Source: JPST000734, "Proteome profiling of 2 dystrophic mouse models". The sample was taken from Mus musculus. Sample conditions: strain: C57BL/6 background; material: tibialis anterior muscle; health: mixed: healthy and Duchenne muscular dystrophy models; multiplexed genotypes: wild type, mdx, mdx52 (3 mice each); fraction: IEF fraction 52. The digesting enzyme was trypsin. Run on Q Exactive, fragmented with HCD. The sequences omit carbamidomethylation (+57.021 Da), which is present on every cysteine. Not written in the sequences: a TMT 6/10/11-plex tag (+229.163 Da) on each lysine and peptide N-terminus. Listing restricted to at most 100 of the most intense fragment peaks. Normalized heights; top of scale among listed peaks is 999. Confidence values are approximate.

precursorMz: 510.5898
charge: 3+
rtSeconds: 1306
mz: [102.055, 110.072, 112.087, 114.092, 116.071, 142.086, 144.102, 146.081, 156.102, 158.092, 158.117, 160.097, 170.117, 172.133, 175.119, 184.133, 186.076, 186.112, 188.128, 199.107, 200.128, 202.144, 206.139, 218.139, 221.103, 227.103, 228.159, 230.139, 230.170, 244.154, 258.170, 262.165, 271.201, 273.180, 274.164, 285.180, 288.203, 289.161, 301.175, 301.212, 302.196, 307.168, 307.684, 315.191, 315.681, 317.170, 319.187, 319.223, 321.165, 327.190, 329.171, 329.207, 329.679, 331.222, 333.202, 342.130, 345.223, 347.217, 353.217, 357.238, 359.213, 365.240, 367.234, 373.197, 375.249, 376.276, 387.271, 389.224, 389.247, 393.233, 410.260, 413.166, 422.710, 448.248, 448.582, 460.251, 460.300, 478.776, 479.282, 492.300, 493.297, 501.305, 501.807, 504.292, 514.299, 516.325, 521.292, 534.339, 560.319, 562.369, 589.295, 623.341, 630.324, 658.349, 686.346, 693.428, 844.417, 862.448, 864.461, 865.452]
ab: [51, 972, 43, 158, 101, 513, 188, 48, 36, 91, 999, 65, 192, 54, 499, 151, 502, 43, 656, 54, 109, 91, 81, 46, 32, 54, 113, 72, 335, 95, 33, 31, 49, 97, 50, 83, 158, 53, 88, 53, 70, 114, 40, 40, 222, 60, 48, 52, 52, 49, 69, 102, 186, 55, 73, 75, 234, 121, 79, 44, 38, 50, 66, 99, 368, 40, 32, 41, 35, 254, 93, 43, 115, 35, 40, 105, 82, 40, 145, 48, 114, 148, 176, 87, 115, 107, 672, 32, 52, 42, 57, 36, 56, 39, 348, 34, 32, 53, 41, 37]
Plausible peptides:
1) YQHADPEDAVR: near certain
Chemical formula: C63[13C]4H101N18[15N]O22
Mass error: +0.2 ppm
Explained intensity: 34%
Cleavages seen: 8 of 10
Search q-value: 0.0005
Organism: Mus musculus
Neutral mass: 1528.748 Da
Order not shown by the fragments: A4-D5, A9-V10
Matched peaks: [(175.119, "y1"), (345.223, "y3"), (460.251, "y4"), (589.295, "y5"), (686.346, "y6"), (393.233, "b1"), (521.292, "b2"), (658.349, "b3"), (329.679, "b3++"), (844.417, "b5"), (422.710, "b5++"), (158.092, "y1-NH3"), (321.165, "b3-NH3++"), (365.240, "a1"), (493.297, "a2"), (342.130, "internal-DPE"), (413.166, "internal-ADPE"), (102.055, "E immonium"), (110.072, "H immonium"), (112.087, "R-NH3 immonium"), (230.170, "intact tag")]